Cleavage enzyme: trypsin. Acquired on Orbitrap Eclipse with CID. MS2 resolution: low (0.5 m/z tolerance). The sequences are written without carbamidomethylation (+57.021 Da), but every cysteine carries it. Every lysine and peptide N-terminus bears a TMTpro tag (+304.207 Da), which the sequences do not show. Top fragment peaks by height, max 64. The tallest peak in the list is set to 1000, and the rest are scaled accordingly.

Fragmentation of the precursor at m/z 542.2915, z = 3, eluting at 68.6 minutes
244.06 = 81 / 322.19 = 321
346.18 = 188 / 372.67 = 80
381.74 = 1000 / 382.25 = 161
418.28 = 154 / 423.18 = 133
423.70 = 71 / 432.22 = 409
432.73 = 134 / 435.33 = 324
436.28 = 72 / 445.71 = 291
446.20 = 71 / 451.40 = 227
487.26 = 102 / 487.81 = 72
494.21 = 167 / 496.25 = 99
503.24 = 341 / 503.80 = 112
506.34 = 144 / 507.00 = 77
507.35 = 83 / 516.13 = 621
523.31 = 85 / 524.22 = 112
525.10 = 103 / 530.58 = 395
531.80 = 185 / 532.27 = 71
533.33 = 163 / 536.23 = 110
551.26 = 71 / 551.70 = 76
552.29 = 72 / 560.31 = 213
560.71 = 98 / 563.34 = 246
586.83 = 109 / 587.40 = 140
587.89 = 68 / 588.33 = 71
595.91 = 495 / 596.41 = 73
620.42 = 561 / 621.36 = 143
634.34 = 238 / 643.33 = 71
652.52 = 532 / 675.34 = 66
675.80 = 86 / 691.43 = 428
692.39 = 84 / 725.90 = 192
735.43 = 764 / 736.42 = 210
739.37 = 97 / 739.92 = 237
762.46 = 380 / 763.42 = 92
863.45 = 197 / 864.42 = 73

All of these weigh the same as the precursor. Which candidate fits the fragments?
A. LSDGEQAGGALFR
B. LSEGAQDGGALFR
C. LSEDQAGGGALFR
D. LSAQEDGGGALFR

Best fit: B
Per candidate, the matched b and y ions number 10 for A, 14 for B, 9 for C and 8 for D.

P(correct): 0.99
Fragment ions:
322.19  y2
435.33  y3
506.34  y4
563.34  y5
620.42  y6
735.43  y7
863.45  y8
432.22  y8^2+
496.25  y10^2+
418.28  b1
634.34  b3
691.43  b4
762.46  b5
445.71  b6^2+
503.24  b7^2+
532.27  b8^2+
560.31  b9^2+
595.91  b10^2+
652.52  b11^2+
725.90  b12^2+
551.26  b9-H2O^2+
586.83  b10-H2O^2+
643.33  b11-H2O^2+
487.26  b2-H2O or y10-H2O^2+
436.28  y3 isotope
621.36  y6 isotope
692.39  b4 isotope
736.42  y7 isotope
763.42  b5 isotope
864.42  y8 isotope